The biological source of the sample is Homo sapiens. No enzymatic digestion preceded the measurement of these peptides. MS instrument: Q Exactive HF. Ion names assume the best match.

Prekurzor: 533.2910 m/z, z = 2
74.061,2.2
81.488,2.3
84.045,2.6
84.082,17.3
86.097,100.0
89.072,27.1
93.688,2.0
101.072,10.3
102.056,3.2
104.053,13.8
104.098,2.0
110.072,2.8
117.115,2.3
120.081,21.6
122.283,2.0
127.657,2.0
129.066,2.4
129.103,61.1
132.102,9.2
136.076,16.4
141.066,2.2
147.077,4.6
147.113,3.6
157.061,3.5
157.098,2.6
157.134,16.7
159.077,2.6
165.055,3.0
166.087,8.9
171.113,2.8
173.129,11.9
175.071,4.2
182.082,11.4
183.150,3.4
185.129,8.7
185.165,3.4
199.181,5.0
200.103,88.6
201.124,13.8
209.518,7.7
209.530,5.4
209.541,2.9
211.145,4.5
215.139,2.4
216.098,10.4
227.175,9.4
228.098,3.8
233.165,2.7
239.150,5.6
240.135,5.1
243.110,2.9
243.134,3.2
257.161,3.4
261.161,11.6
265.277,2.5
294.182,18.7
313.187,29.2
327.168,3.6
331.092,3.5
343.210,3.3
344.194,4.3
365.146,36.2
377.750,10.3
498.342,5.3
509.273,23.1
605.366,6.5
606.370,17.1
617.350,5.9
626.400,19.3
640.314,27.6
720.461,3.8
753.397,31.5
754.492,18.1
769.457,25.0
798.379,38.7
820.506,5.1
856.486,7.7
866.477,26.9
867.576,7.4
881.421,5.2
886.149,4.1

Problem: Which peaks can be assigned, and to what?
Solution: {"imm Q-NH3": 84.05, "imm K-NH3": 84.08, "imm L/I": 86.10, "imm Q": 101.07, "imm M": 104.05, "imm F": 120.08, "y1+": 166.09, "int LL-CO": 199.18, "b2+": 200.10, "int SQ": 216.10, "int LL": 227.18, "int QK": 257.16, "y2+": 294.18, "b3+": 313.19, "int SQK": 344.19, "y4+": 509.27, "y5+": 640.31, "y6+": 753.40, "y7+": 866.48}

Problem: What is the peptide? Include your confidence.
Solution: AQLLMSQKF 0.99

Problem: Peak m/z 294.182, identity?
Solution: At m/z 294.182 the ion is y2+, which denotes the last 2 residues (KF), charge 1+.